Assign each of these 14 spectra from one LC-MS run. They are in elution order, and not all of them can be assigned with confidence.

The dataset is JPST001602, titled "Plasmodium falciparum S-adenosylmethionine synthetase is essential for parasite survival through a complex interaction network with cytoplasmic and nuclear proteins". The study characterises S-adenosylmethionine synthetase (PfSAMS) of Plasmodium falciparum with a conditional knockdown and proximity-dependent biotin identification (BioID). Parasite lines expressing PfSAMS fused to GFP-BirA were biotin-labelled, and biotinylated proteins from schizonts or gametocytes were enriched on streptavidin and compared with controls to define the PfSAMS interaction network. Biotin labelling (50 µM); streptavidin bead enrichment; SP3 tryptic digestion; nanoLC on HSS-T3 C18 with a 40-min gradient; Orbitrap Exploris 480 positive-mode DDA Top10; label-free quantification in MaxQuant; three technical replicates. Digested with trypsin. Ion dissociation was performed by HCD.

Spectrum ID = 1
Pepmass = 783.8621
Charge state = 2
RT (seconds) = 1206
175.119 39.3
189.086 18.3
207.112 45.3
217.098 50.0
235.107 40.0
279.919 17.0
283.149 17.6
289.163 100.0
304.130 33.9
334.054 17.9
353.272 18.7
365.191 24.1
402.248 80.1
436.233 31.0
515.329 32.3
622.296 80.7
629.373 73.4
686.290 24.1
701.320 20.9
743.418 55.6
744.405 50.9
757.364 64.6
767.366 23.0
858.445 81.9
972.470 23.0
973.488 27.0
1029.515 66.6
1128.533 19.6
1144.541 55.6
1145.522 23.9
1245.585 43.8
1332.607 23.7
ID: FSSTDGNN[Deamidated]NNIINR (50%) or FSSTDGNNN[Deamidated]NIINR (45%)
The peaks do not settle the modification site.
Fragment matches (best match): {"y2": 289.163, "y7": 858.445, "y3": 402.248, "y5": 629.373, "y9": 1029.515, "y10": 1144.541, "y6": 743.418, "b2-H2O": 217.098, "a2": 207.112, "y11": 1245.585, "b2": 235.107, "y1": 175.119, "b3-H2O": 304.130, "y4": 515.329, "y12": 1332.607, "y8": 972.470, "y13-H2O 2+": 701.320, "internal ST": 189.086}

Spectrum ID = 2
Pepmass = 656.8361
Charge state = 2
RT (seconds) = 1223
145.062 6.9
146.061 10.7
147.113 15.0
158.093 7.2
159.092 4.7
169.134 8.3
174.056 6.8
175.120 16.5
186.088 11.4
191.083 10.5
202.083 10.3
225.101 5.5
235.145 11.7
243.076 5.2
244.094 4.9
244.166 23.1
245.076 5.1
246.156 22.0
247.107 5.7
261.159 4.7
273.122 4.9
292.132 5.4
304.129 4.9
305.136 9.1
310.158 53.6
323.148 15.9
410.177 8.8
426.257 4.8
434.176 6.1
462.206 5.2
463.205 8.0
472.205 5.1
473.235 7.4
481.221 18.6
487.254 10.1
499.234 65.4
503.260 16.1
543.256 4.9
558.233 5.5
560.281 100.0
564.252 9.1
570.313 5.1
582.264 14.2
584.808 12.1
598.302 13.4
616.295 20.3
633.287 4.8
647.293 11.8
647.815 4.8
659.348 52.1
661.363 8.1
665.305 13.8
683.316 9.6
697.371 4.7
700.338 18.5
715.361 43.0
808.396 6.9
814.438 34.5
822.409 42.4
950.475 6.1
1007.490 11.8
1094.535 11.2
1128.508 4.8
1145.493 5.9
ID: SGK[Biotin]VVEENPK (90%)
Mods: biotinylation on K3
Order not fixed by the main ion series: S1-G2, E7-N8
Fragment matches: {"b3": 499.234, "y6": 715.361, "y7": 814.438, "y2": 244.166, "y5": 616.295, "b3-H2O": 481.221, "y1": 147.113, "b4": 598.302, "y8 2+": 584.808, "y4": 487.254, "b2": 145.062, "b6-H2O": 808.396, "internal VEEN": 472.205, "b5": 697.371}

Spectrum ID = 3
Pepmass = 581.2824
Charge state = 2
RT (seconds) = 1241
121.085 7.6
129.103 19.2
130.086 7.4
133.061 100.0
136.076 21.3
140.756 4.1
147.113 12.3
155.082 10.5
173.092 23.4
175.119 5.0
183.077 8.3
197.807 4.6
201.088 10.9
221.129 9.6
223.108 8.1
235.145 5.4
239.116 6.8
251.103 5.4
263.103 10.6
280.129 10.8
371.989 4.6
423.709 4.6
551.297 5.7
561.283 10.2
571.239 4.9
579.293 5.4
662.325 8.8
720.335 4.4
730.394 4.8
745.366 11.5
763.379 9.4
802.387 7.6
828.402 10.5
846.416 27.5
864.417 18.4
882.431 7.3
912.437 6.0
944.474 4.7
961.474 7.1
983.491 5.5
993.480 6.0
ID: EAAGIHTTTFN (99%)
Mods: none
Order not fixed by the main ion series: E1-A2, A3-I5
Fragment matches: {"y1": 133.061, "a2": 173.092, "b9-H2O": 864.417, "b2": 201.088, "y2": 280.129, "y2-NH3": 263.103, "b6-H2O": 561.283, "b8-H2O": 763.379, "b7-H2O": 662.325, "b2-H2O": 183.077, "b9": 882.431, "y9": 961.474, "internal HT": 239.116, "a6": 551.297, "b6": 579.293, "y6": 720.335}

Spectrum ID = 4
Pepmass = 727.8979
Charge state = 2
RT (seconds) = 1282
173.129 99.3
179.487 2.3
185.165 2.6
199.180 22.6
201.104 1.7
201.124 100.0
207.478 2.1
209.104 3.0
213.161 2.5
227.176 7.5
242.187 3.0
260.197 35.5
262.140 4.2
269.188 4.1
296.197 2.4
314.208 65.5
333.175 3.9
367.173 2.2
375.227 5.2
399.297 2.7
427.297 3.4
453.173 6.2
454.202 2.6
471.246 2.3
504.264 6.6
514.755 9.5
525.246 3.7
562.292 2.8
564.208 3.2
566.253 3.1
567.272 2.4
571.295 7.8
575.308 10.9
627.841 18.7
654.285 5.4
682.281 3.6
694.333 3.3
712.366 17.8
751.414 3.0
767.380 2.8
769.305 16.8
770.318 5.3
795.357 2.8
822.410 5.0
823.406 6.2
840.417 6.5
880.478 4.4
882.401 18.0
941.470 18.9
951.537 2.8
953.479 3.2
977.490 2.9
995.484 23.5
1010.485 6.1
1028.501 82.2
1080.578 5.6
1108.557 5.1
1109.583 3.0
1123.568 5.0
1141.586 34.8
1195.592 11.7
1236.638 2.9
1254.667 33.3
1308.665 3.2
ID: TVLISTQHAEDIK (99%)
Mods: none
Order not fixed by the main ion series: T1-V2
Fragment matches: {"b2": 201.124, "a2": 173.129, "y9": 1028.501, "b3": 314.208, "y2": 260.197, "y10": 1141.586, "y11": 1254.667, "internal LI-CO": 199.180, "y8": 941.470, "y11 2+": 627.841, "y6": 712.366, "b11": 1195.592, "y5": 575.308, "y9 2+": 514.755, "y10 2+": 571.295, "internal LI": 227.176, "y4": 504.264, "y7": 840.417, "internal HAED": 453.173, "y7-NH3": 823.406, "y9-H2O": 1010.485, "b10": 1080.578, "y3": 375.227, "y10-H2O": 1123.568, "y7-H2O": 822.410, "b8": 880.478, "b4": 427.297, "b12": 1308.665, "internal HA": 209.104, "y2-H2O": 242.187, "y11-H2O": 1236.638, "y10-H2O 2+": 562.292, "b9": 951.537, "a4": 399.297, "internal STQH": 454.202, "internal VL-CO": 185.165, "internal VL": 213.161, "b3-H2O": 296.197, "y8 2+": 471.246, "internal TQH": 367.173}

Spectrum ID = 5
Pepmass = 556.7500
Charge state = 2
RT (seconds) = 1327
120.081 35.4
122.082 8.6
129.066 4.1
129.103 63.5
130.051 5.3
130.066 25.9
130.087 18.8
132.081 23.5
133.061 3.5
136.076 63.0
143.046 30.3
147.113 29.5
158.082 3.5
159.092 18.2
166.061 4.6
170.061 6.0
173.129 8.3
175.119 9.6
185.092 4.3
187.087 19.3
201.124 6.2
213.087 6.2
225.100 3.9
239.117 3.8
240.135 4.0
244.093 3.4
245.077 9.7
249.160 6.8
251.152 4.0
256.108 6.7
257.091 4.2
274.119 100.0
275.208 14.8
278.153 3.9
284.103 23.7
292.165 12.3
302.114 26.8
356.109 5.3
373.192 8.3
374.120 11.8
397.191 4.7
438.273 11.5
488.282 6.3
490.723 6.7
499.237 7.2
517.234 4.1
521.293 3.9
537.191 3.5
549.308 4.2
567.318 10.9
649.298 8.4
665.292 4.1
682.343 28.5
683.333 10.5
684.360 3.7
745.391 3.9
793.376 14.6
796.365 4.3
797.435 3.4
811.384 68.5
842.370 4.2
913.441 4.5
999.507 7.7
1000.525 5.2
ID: DWEDEYKK (99%)
Mods: none
Order not fixed by the main ion series: none
Fragment matches: {"a2": 274.119, "y6": 811.384, "y1-H2O": 129.103, "immonium Y": 136.076, "y1": 147.113, "y5": 682.343, "b2": 302.114, "b2-H2O": 284.103, "y1-NH3": 130.087, "immonium W": 159.092, "y2": 275.208, "y6-H2O": 793.376, "internal YK": 292.165, "internal EDE": 374.120, "y3": 438.273, "y4": 567.318, "internal ED": 245.077, "y7 2+": 499.237, "y7-NH3 2+": 490.723, "internal EDE-H2O": 356.109, "y6-H2O 2+": 397.191, "y4-H2O": 549.308}

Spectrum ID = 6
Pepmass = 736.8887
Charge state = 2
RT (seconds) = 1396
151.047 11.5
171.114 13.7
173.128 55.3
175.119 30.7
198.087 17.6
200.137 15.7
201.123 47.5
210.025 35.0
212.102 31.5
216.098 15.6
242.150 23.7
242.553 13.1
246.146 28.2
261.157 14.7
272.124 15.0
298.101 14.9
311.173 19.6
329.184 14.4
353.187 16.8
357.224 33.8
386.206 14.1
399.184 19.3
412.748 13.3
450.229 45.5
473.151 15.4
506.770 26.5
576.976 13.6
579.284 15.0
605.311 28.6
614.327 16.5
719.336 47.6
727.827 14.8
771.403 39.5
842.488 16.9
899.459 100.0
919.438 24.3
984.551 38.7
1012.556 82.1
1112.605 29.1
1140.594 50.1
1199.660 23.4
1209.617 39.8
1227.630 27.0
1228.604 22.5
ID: SLRPTSEQLQSLN (99%)
Mods: none
Order not fixed by the main ion series: S1-L2, P4-E7, L12-N13
Fragment matches: {"b8": 899.459, "b9": 1012.556, "a2": 173.128, "b10": 1140.594, "b2": 201.123, "b8 2+": 450.229, "b11-H2O": 1209.617, "b7": 771.403, "a9": 984.551, "b3": 357.224, "a10": 1112.605, "b11-H2O 2+": 605.311, "y2": 246.146, "b11": 1227.630, "b9 2+": 506.770, "internal QL": 242.150, "internal LQS-H2O": 311.173, "internal QS-H2O": 198.087, "b11 2+": 614.327, "internal QS": 216.098, "internal LQS": 329.184, "b7 2+": 386.206}

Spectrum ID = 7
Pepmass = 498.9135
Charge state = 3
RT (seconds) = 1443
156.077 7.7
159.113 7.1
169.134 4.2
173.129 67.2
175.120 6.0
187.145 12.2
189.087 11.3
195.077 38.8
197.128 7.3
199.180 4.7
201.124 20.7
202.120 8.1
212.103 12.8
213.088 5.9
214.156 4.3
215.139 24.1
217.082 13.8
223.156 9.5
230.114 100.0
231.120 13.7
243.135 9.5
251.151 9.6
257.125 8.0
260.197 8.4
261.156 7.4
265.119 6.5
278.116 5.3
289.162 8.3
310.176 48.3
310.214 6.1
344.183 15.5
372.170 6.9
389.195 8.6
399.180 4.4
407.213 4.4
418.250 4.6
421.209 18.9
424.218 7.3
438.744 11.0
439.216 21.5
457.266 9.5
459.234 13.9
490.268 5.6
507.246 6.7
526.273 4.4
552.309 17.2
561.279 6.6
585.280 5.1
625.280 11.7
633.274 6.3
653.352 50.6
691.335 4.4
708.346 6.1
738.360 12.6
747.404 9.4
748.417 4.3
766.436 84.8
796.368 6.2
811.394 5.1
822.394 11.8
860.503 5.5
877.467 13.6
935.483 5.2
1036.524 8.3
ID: ISEETLNFHYNK (99%)
Mods: none
Order not fixed by the main ion series: I1-S2, N11-K12
Fragment matches: {"a2": 173.129, "b2": 201.124, "y6": 822.394, "y9 3+": 389.195, "y8": 1036.524, "y2": 261.156, "y3": 424.218, "y4": 561.279, "y5": 708.346, "y7": 935.483}

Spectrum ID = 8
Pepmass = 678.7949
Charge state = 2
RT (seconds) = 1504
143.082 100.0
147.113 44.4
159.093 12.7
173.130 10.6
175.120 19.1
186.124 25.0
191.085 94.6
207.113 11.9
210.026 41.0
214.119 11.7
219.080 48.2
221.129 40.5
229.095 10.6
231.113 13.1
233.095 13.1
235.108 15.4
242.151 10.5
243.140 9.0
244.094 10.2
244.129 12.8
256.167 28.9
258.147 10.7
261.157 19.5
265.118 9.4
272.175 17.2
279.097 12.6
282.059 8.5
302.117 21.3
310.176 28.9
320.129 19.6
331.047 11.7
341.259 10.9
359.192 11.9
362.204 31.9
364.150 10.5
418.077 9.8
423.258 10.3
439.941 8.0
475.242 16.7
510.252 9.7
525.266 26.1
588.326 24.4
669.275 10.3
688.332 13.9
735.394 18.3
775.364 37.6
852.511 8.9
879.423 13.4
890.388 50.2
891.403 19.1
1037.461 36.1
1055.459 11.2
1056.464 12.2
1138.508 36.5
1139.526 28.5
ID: SMTFDSYYTNK (99%)
Mods: none
Order not fixed by the main ion series: S1-M2
Fragment matches: {"a2": 191.085, "y7": 890.388, "b2": 219.080, "y1": 147.113, "y6": 775.364, "y9": 1138.508, "y8": 1037.461, "y3": 362.204, "y4": 525.266, "b3-H2O": 302.117, "b3": 320.129, "y2": 261.157, "y5": 688.332, "internal MT": 233.095, "y2-NH3": 244.129, "internal TFD": 364.150, "internal YT": 265.118}

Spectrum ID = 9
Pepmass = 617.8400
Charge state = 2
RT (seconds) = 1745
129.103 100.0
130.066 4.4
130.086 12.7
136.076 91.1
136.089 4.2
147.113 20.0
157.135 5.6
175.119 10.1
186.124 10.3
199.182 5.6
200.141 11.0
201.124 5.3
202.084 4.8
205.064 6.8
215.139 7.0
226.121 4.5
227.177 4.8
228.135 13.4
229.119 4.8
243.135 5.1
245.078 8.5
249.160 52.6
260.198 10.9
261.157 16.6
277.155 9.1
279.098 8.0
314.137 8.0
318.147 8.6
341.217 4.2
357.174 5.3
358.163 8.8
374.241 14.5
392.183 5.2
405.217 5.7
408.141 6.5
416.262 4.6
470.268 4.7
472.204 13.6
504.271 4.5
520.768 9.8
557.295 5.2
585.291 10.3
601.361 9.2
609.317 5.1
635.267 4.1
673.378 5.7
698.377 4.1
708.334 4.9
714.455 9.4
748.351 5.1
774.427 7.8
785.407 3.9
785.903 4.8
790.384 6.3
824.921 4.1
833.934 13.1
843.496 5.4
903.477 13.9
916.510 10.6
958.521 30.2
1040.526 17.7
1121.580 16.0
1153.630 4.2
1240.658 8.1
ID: IYDEINIINK (99%)
Mods: none
Order not fixed by the main ion series: none
Fragment matches: {"y1-H2O": 129.103, "immonium Y": 136.076, "a2": 249.160, "y8": 958.521, "y1": 147.113, "y2": 261.157, "y9": 1121.580, "y3": 374.241, "internal DEIN": 472.204, "internal IN": 228.135, "y1-NH3": 130.086, "internal IN-CO": 200.141, "y6": 714.455, "y5": 601.361, "b2": 277.155, "internal DEI": 358.163, "internal DE": 245.078, "internal YD": 279.098, "internal EI-CO": 215.139, "internal YDE": 408.141, "internal II-CO": 199.182, "y7": 843.496, "b3": 392.183, "b6": 748.351, "internal EI": 243.135, "p-NH3 2+": 609.317, "internal II": 227.177, "internal INI": 341.217}

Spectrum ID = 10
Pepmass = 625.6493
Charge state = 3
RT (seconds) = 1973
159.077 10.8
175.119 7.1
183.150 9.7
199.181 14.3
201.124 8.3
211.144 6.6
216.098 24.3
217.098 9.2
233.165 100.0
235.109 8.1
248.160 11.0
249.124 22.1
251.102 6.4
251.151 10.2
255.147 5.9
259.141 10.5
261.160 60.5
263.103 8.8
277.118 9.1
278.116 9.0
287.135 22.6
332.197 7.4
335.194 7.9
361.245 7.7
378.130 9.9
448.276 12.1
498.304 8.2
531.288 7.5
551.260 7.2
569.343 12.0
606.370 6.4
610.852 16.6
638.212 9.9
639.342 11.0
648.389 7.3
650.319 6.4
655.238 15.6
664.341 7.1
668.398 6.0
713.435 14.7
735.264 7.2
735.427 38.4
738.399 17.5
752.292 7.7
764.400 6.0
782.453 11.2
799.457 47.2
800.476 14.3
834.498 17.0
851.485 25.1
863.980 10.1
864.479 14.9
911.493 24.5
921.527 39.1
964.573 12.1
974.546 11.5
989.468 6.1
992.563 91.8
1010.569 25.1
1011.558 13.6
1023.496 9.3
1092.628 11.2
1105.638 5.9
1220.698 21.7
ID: FN[Deamidated]DYNPLVENVAHITK (98%)
Mods: deamidation on N2
Order not fixed by the main ion series: F1-N2, Y4-N5, N10-V11, T15-K16
Fragment matches: {"y9-H2O": 992.563, "y9": 1010.569, "y8": 911.493, "y11": 1220.698, "y11 2+": 610.852, "b5": 655.238, "y5": 569.343, "y7": 782.453, "y2": 248.160, "b3": 378.130, "b5-NH3": 638.212, "b2": 263.103, "y4": 498.304, "a2": 235.109, "y3": 361.245, "b6": 752.292, "b6-NH3": 735.264, "y10-H2O": 1105.638}

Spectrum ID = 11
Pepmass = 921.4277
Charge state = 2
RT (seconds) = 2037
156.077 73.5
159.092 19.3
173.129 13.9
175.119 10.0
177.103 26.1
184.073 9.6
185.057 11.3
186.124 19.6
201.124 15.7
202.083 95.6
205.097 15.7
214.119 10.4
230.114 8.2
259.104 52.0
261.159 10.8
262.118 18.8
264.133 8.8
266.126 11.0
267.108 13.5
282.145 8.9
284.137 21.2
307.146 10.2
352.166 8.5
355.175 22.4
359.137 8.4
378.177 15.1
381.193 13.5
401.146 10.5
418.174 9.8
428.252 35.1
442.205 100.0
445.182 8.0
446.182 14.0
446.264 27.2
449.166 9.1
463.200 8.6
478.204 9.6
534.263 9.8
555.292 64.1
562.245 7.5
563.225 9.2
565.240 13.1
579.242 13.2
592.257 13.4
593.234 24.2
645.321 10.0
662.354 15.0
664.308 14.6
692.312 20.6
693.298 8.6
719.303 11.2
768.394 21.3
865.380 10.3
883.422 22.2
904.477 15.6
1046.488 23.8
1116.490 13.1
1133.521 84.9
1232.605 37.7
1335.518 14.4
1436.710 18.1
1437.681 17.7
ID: NSGFGFVSYDNVISAQH (99%)
Mods: none
Order not fixed by the main ion series: N1-S2, F4-G5, N11-V12
Fragment matches: {"y4": 442.205, "b2": 202.083, "y10": 1133.521, "y1": 156.077, "y5": 555.292, "b3": 259.104, "y11": 1232.605, "internal GF-CO": 177.103, "b6-NH3": 593.234, "y9": 1046.488, "y3": 355.175, "y8": 883.422, "y7": 768.394, "y2": 284.137, "b7-NH3": 692.312, "internal NV-CO": 186.124, "internal GFG": 262.118, "internal IS": 201.124, "internal GF": 205.097, "internal IS-CO": 173.129, "y2-NH3": 267.108, "b6-H2O": 592.257, "y10-NH3": 1116.490, "b2-NH3": 185.057, "y2-H2O": 266.126, "internal NV": 214.119, "b2-H2O": 184.073, "b5": 463.200, "internal FGF": 352.166, "b5-H2O": 445.182}

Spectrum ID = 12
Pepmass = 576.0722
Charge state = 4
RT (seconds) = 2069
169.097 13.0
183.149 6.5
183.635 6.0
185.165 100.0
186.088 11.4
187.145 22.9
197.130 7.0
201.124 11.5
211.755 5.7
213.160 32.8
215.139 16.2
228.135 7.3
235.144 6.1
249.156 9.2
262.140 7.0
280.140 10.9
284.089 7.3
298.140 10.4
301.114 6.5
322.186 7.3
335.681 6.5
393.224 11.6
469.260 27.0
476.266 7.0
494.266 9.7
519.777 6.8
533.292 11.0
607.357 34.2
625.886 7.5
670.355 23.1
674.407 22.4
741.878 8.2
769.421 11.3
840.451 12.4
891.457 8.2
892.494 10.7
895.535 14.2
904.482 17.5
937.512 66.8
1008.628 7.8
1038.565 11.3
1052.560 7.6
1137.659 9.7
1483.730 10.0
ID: LVTLAAHLPAEFTPAVHASLDK (90%)
Mods: none
Order not fixed by the main ion series: L1-V2, T3-L8, P9-F12, A18-L20, D21-K22
Fragment matches: {"a2": 185.165, "y9": 937.512, "b2": 213.160, "y9 2+": 469.260, "y6": 670.355, "internal TL-CO": 187.145, "internal TL": 215.139, "internal PA": 169.097, "y8": 840.451, "internal LAAH": 393.224, "internal VT": 201.124, "y10": 1038.565, "y7": 769.421, "y5": 533.292, "internal AAH": 280.140, "internal PAE": 298.140, "y14 2+": 741.878, "internal AHL": 322.186, "y2": 262.140, "internal TL-H2O": 197.130, "y10 2+": 519.777, "y6 2+": 335.681}

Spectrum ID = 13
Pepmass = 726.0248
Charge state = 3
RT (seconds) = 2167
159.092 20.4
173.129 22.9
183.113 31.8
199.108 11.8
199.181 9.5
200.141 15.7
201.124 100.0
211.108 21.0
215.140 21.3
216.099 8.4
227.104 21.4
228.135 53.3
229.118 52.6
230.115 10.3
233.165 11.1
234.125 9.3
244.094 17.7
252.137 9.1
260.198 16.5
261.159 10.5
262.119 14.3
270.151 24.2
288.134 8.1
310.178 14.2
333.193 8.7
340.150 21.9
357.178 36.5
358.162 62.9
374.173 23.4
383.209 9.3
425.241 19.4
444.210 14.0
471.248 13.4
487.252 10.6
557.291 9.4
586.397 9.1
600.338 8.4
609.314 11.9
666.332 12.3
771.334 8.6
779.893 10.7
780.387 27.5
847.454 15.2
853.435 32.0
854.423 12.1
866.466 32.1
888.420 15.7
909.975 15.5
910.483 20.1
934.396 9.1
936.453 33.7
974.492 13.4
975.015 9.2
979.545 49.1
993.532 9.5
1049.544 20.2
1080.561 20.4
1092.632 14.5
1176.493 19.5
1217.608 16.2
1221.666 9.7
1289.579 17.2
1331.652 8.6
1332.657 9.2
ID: ISSLPEFILNQYDEEHNK (90%)
Mods: none
Order not fixed by the main ion series: I1-S2, S3-L4, P5-I8, N10-Q11, D13-H16, N17-K18
Fragment matches: {"b2": 201.124, "y15-NH3 2+": 936.453, "b2-H2O": 183.113, "b3-H2O": 270.151, "internal PEF": 374.173, "a2": 173.129, "y9": 1176.493, "y10": 1289.579, "y14 2+": 888.420, "y2": 261.159, "y7": 934.396, "y6": 771.334}

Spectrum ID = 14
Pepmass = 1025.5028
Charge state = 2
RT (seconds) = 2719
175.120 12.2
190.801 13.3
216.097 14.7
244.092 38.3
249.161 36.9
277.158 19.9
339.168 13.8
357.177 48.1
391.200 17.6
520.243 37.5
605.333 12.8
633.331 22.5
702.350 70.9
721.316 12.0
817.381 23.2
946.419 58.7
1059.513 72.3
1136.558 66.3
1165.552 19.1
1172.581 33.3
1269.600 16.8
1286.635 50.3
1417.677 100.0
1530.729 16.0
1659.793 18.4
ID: YINELMNLLEN[Deamidated]GLNNER (98%)
Mods: deamidation on N11
Order not fixed by the main ion series: Y1-I2, G12-E16
Fragment matches: {"y12": 1417.677, "y9": 1059.513, "y6": 702.350, "y8": 946.419, "y11": 1286.635, "internal INE": 357.177, "internal NE": 244.092, "b4": 520.243, "a2": 249.161, "y10": 1172.581, "y7": 817.381, "b5": 633.331, "b2": 277.158, "y14": 1659.793, "b3": 391.200, "y11-NH3": 1269.600, "y13": 1530.729, "internal NE-CO": 216.097, "internal INE-H2O": 339.168, "a5": 605.333, "y1": 175.120}